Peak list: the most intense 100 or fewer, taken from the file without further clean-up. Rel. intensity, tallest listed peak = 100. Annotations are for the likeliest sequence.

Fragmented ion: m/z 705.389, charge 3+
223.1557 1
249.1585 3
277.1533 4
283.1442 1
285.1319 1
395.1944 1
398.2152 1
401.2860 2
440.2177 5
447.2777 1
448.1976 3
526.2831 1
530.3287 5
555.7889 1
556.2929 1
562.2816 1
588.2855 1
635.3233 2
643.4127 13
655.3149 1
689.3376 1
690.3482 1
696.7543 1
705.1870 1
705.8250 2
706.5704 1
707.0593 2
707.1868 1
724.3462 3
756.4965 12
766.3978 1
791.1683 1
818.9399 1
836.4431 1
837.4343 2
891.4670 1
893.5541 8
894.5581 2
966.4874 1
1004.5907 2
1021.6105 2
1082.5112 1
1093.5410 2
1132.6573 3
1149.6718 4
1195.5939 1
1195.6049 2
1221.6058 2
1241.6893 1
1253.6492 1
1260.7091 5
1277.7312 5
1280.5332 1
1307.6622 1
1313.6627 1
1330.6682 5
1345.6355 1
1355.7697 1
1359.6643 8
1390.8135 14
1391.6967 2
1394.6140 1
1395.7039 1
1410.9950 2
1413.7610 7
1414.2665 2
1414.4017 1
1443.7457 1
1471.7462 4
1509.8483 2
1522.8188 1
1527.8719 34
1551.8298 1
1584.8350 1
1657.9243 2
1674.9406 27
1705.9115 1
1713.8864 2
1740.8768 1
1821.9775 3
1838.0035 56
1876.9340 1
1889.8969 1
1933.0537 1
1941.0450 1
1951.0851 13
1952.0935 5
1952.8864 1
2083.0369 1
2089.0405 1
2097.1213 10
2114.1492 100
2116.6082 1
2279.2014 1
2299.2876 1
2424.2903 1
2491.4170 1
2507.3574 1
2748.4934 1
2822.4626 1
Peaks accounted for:
401.2860	y3 +LIR
530.3287	y4 +E
643.4127	y5 +I
756.4965	y6 +L
893.5541	y7 +H
447.2777	y7^2
1021.6105	y8 +Q
1149.6718	y9 +Q
1277.7312	y10 +Q
1390.8135	y11 +L
1527.8719	y12 +H
1674.9406	y13 +F
1838.0035	y14 +Y
1951.0851	y15 +L
277.1533	b2 +YL
440.2177	b3 +Y
724.3462	b5 +FH
837.4343	b6 +L
1093.5410	b8 +QQ
1221.6058	b9 +Q
1471.7462	b11 +HL
1584.8350	b12 +I
1713.8864	b13 +E
1004.5907	y8-NH3
1260.7091	y10-NH3
1657.9243	y13-NH3
249.1585	a2
1443.7457	a11
2114.1492	precursor
285.1319	int FH
398.2152	int FHL
448.1976	int YFH
894.5581	y7 13C
1952.0935	y15 13C
Assignment: YLYFHLQQQHLIELIR (prob. 0.99)
Theoretical neutral mass: 2113.1473 Da | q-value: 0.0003 | Taxon: Mus musculus

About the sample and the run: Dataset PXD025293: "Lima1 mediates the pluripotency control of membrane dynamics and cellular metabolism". Organism(s): Mus musculus. The digest was prepared with trypsin. What were the spectra measured on? timsTOF Pro. Note that fragments of known charge are reported as if singly charged.